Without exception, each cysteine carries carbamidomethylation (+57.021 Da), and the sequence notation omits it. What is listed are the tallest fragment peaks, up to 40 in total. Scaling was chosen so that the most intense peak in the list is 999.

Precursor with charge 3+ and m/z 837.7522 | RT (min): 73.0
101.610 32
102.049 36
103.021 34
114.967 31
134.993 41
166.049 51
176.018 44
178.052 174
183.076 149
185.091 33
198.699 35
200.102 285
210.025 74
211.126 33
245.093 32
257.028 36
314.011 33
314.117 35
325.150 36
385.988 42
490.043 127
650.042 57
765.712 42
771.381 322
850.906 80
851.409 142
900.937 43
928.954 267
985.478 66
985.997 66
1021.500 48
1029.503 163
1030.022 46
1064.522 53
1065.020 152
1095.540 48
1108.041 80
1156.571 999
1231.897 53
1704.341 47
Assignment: AQPSASLGVGYRTQPMTAQAASYR 90%
Mods: none; Elemental formula: C107H171N33O35S; Precursor mass error: +0.5 ppm; Intensity explained: 58%; Source protein: RNA-binding protein 14 (RBM14, Q96PK6); Neutral mass: 2510.235 Da; Residues the ladder does not order: A1-Q2, A5-L7, G8-V9, G10-R24
Annotated peaks:
101.610 32 none
102.049 36 none
103.021 34 none
114.967 31 none
134.993 41 none
166.049 51 none
176.018 44 none
178.052 174 none
183.076 149 b2-NH3
185.091 33 int. PS
198.699 35 none
200.102 285 b2
210.025 74 none
211.126 33 none
245.093 32 none
257.028 36 none
314.011 33 none
314.117 35 none
325.150 36 none
385.988 42 none
490.043 127 none
650.042 57 none
765.712 42 none
771.381 322 y22 3+
850.906 80 y15 2+
851.409 142 y15 2+ iso1
900.937 43 none
928.954 267 y17 2+
985.478 66 none
985.997 66 none
1021.500 48 none
1029.503 163 none
1030.022 46 none
1064.522 53 y20 2+
1065.020 152 none
1095.540 48 none
1108.041 80 y21 2+
1156.571 999 y22 2+
1231.897 53 none
1704.341 47 none

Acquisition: The origin of the sample is Homo sapiens. The sample: material: UPS1 protein standard spike-in; dose: 100 fmol UPS1; method: Q Exactive shotgun LC-MS/MS. Digestion was done with trypsin. The data were collected using HCD fragmentation.